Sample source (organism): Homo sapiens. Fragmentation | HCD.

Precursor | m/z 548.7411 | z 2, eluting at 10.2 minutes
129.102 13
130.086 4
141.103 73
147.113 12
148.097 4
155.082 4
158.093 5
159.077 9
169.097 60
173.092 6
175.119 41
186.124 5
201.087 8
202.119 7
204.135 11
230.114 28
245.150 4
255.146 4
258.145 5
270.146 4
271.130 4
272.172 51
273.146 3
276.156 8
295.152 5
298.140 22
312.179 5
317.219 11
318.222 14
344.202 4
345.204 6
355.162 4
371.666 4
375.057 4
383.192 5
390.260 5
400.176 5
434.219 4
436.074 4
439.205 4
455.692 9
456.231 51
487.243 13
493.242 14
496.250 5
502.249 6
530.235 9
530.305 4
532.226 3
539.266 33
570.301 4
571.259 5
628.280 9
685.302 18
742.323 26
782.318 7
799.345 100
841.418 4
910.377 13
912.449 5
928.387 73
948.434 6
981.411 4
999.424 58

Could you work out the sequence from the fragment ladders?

For the precursor at m/z 548.7411 in charge state 2+, the neutral mass is 1095.468 Da.

For the y series, read from the C-terminus and start from water plus a proton (19.018):
y1 175.119: +156.101 = R
y2 312.179: +137.060 = H
y4 456.231: +144.052 = a gap (could be G + S, in either order)
y5 571.259: +115.028 = D
y6 628.280: +57.021 = G
y7 685.302: +57.022 = G
y8 742.323: +57.021 = G
y9 799.345: +57.022 = G
y10 928.387: +129.042 = E
y11 999.424: +71.037 = A
From the final y ion to the whole peptide (MH+): 97.05 = P

b ladder, starting at 1.007 for a proton, read from the N-terminus:
b2 169.097: +168.090 = a gap (could be A + P, in either order)
b3 298.140: +129.043 = E
b4 355.162: +57.022 = G

What the steps support is PAEGGGGD(144.052 Da)HR; they leave the rest open.

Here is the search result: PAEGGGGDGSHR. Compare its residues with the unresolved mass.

GS weighs 144.053, for the gap of 144.052.
The peptide's calculated mass is 1095.469 Da.

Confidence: 99%
Explained peaks: 175.119: y1; 312.179: y2; 456.231: y4; 571.259: y5; 628.280: y6; 685.302: y7; 742.323: y8; 371.666: y8^2; 799.345: y9; 400.176: y9^2; 928.387: y10; 999.424: y11; 169.097: b2; 298.140: b3; 355.162: b4; 158.093: y1-NH3; 295.152: y2-NH3; 439.205: y4-NH3; 782.318: y9-NH3; 910.377: y10-H2O; 455.692: y10-H2O^2; 981.411: y11-H2O; 141.103: a2; 270.146: a3; 173.092: internal-AE-CO; 201.087: internal-AE